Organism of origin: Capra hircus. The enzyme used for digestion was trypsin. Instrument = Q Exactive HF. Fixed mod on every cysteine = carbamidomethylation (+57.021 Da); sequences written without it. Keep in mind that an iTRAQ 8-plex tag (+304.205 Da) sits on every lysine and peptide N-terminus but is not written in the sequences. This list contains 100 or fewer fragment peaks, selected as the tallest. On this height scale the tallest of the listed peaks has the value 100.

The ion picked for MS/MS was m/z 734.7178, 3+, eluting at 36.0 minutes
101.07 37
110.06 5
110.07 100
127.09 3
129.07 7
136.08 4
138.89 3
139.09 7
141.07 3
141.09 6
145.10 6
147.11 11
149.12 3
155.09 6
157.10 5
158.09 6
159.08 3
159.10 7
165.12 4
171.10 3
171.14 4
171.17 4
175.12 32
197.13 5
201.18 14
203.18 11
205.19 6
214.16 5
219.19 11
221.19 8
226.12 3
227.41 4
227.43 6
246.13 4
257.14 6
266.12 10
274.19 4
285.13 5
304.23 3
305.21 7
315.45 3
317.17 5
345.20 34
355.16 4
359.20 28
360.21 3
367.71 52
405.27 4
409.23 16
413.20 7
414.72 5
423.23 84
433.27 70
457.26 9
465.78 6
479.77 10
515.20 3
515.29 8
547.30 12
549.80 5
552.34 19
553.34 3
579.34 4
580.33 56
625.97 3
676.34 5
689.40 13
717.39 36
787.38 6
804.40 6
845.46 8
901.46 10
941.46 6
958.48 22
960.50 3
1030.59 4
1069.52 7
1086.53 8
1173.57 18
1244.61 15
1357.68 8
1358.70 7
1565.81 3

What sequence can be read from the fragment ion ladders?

Neutral mass 2201.132 Da (precursor m/z 734.7178, 3+).

y series, read from the C-terminus, starting from water plus a proton (19.018):
y1 175.12: +156.10 = R
y2 274.19: +99.07 = V
y4 547.30: +273.11 = a gap consistent with C(+57.02) + L/I, or S + W
y5 676.34: +129.04 = E
y6 804.40: +128.06 = Q
y7 901.46: +97.06 = P
y8 958.48: +57.02 = G
y9 1086.53: +128.05 = Q
y10 1173.57: +87.04 = S
y11 1244.61: +71.04 = A
y12 1357.68: +113.07 = L/I
Intact peptide (MH+) less the final y ion: 844.46 = an unassigned stretch

b series, N-terminal residue first, counted from a proton (1.007):
b1 433.27: +432.26 = Q with the terminal +304.21
b2 580.33: +147.06 = F
b3 717.39: +137.06 = H
b4 845.46: +128.07 = Q

From these steps alone: QFHQLASQGPQE(273.11 Da)VR. Leu and Ile weigh the same, so both are written L.

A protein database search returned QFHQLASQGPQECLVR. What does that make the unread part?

C(cam)L weighs 273.115, for the gap of 273.11.
Calculated mass 2201.132 Da; observed 2201.132 Da.

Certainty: 0.99
Fragment ions: Q immonium = 101.07, H immonium = 110.07, int. AS-H2O = 141.07, y_1-NH3 = 158.09, int. AS = 159.08, y_1 = 175.12, int. PQ = 226.12, int. FH-CO = 257.14, int. HQ = 266.12, y_2 = 274.19, int. FH = 285.13, int. PQE = 355.16, b_3²⁺ = 359.20, a_1 = 405.27, int. FHQ = 413.20, b_4-NH3²⁺ = 414.72, b_4²⁺ = 423.23, b_1 = 433.27, b_5²⁺ = 479.77, b_6²⁺ = 515.29, y_4 = 547.30, b_7-H2O²⁺ = 549.80, a_2 = 552.34, b_2 = 580.33, y_5 = 676.34, a_3 = 689.40, b_3 = 717.39, y_6-NH3 = 787.38, y_6 = 804.40, b_4 = 845.46, y_7 = 901.46, y_8-NH3 = 941.46, y_8 = 958.48, y_9-NH3 = 1069.52, y_9 = 1086.53, y_10 = 1173.57, y_11 = 1244.61, y_12 = 1357.68